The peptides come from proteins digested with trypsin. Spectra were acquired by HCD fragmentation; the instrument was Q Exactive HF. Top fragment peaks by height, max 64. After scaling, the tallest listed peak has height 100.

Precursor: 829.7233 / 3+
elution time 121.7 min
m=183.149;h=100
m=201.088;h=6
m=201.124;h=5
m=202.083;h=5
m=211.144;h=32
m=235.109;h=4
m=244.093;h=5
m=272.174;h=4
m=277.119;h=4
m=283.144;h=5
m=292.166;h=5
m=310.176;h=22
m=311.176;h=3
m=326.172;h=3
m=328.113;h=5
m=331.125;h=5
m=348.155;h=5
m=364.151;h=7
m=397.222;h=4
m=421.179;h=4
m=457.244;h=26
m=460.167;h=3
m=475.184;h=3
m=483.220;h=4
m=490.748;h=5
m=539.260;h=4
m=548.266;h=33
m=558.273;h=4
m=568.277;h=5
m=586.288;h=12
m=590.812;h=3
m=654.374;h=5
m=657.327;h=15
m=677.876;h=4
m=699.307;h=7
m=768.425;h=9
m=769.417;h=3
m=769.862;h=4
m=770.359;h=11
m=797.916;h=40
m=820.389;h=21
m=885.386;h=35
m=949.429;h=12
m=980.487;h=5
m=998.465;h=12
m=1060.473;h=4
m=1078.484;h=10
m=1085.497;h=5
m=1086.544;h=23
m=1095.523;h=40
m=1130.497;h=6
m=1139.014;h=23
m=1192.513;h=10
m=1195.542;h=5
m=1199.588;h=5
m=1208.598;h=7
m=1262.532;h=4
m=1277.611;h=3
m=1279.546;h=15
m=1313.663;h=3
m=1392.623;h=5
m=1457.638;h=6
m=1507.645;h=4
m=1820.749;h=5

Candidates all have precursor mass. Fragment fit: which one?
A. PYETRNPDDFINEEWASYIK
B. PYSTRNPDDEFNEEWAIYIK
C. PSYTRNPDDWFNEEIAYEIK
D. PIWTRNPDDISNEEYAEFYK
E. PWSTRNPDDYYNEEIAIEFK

The answer is PIWTRNPDDISNEEYAEFYK, option D. Matched b and y ions stand at 1 for A, 2 for B, 2 for C, 23 for D and 1 for E.

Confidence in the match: near certain, 99%
Assigned peaks:
a2 183.149
b9 1095.523
b9 2+ 548.266
b2 211.144
y3 457.244
y18 2+ 1139.014
y2 310.176
y6 820.389
y5 657.327
y10 1279.546
y7 949.429
y4 586.288
y9 1192.513
y8 1078.484
b6 768.425
internal EYA 364.151
b10 1208.598
y18-NH3 2+ 1130.497
internal AE 201.088
b5 654.374
internal SN 202.083
b8 980.487
y2-H2O 292.166
internal AEF 348.155
y19 2+ 1195.542
b8 2+ 490.748
internal PDD 328.113
internal IS 201.124
y11 1392.623
internal NE 244.093
internal SNE 331.125
y4-H2O 568.277
y8-H2O 1060.473
b3 397.222
internal EF 277.119
b13 2+ 769.862
b9-H2O 2+ 539.260
internal YA 235.109
y12 1507.645
y10-NH3 1262.532
internal SNEE 460.167
b11-H2O 1277.611